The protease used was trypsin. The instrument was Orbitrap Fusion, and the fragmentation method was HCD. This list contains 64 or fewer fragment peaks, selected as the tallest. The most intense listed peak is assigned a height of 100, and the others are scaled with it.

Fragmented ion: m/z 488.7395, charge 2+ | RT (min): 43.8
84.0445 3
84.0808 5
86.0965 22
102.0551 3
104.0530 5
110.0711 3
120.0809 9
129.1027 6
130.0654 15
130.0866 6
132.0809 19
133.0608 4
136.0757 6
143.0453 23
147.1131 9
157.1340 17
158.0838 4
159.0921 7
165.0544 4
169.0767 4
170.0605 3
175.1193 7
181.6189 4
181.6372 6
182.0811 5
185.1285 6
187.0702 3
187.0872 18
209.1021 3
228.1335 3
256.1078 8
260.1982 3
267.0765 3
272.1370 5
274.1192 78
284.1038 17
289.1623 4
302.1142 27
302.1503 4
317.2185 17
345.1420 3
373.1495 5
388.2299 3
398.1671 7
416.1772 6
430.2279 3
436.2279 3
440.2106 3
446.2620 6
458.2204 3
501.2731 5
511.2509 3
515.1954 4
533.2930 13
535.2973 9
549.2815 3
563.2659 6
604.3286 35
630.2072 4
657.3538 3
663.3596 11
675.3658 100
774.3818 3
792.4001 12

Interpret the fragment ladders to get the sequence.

A precursor at m/z 488.7395 with charge 2+ means a neutral mass of 975.464 Da.

Reading the y ions from the C-terminus, with water plus a proton (19.018) as the start:
y1 147.1131: +128.0953 = K
y2 260.1982: +113.0851 = L/I
y3 317.2185: +57.0203 = G
y4 446.2620: +129.0435 = E
y5 533.2930: +87.0310 = S
y6 604.3286: +71.0356 = A
y7 675.3658: +71.0372 = A
MH+ minus the last y ion: 301.11 = a gap, perhaps D + W

The b-ion series, read from the N-terminus, with a start of 1.007 (one proton):
b2 302.1142: +301.1069 = a gap, perhaps D + W
b3 373.1495: +71.0353 = A

These singly charged ions give only part of the sequence: [301.1069]AASEGLK. Read L as L or I.

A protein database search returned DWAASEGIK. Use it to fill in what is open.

Gap 301.1069 -> DW (301.106)
Total: 975.466 Da calculated, 975.464 Da from the precursor.

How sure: 99%
Peak identities:
  147.1131 y(1)
  260.1982 y(2)
  317.2185 y(3)
  446.2620 y(4)
  533.2930 y(5)
  604.3286 y(6)
  675.3658 y(7)
  302.1142 b(2)
  373.1495 b(3)
  129.1027 y(1)-H2O
  130.0866 y(1)-NH3
  657.3538 y(7)-H2O
  284.1038 b(2)-H2O
  274.1192 a(2)
  187.0702 internal EG
  345.1420 internal ASEG
  84.0445 immonium E-H2O
  84.0808 immonium K-NH3
  86.0965 immonium L/I
  102.0551 immonium E
  159.0921 immonium W